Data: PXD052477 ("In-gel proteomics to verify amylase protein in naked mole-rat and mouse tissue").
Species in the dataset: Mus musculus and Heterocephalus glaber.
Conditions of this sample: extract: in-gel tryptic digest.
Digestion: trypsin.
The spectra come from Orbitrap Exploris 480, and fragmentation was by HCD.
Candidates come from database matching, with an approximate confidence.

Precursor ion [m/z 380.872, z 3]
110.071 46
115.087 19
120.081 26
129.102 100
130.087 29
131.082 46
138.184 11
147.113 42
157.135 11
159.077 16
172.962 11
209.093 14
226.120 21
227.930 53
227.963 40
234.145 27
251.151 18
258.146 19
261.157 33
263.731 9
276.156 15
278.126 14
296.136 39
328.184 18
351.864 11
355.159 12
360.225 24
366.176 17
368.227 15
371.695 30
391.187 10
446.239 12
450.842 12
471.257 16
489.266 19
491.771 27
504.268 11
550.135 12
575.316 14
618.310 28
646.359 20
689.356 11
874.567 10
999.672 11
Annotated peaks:
147.113 y1
261.157 y2
131.082 y2(2+)
360.225 y3
489.266 y4
491.771 y8(2+)
328.184 y8(3+)
351.864 y9(3+)
159.077 b2
296.136 b3
129.102 y1-H2O
130.087 y1-NH3
471.257 y4-H2O
278.126 b3-H2O
366.176 internal-HLD
110.071 imm H
Top candidate: SAHLDKEVNK 99%
Modified residues: none | Bonds covered: 7 of 9 | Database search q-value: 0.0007 | Precursor neutral mass: 1139.594 Da | Residues the ladder does not order: L4-K6